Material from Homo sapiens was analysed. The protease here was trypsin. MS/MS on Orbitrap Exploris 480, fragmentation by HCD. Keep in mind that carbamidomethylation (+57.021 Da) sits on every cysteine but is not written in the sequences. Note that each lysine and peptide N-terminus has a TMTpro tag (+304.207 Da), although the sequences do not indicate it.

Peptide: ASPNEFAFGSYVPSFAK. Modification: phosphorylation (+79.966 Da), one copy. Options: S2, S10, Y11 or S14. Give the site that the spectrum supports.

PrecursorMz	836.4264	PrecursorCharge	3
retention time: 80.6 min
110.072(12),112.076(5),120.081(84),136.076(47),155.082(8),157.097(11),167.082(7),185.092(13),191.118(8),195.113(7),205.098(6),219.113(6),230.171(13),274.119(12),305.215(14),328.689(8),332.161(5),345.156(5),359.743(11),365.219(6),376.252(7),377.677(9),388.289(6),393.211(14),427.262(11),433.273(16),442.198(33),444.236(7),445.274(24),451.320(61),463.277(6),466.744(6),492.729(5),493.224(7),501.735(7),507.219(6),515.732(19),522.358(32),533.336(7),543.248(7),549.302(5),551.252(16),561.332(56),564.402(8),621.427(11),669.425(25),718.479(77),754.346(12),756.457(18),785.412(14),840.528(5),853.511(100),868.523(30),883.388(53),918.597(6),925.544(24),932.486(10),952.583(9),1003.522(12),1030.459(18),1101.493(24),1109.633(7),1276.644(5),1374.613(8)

The modification is located at S2, i.e. AS(+79.97)PNEFAFGSYVPSFAK. Modification at S2 explains b5 at 883.388, b6 at 1030.459 and b7 at 1101.493; modification at S10 does not. Supporting ion data: b5 at 883.388, b6 at 1030.459 and b7 at 1101.493. Fit: S2, not Y11. y5 at 853.511, b5 at 883.388 and b7 at 1101.493 will fit S2 but will not fit S14.

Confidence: very high
Assignments: 120.081 is F immonium; 136.076 is Y immonium; 157.097 is int(PS-CO); 167.082 is int(PS-H2O); 185.092 is int(PS); 191.118 is int(FA-CO); 205.098 is int(FG); 219.113 is int(FA); 305.215 is cleaved tag; 332.161 is int(PSF); 376.252 is b1; 427.262 is y5²⁺; 445.274 is b2-H3PO4; 451.320 is y1; 522.358 is y2; 543.248 is b2; 669.425 is y3; 754.346 is b4; 756.457 is y4; 785.412 is b5-H3PO4; 853.511 is y5; 883.388 is b5; 932.486 is b6-H3PO4; 952.583 is y6; 1003.522 is b7-H3PO4; 1030.459 is b6; 1101.493 is b7; 1374.613 is b10-H2O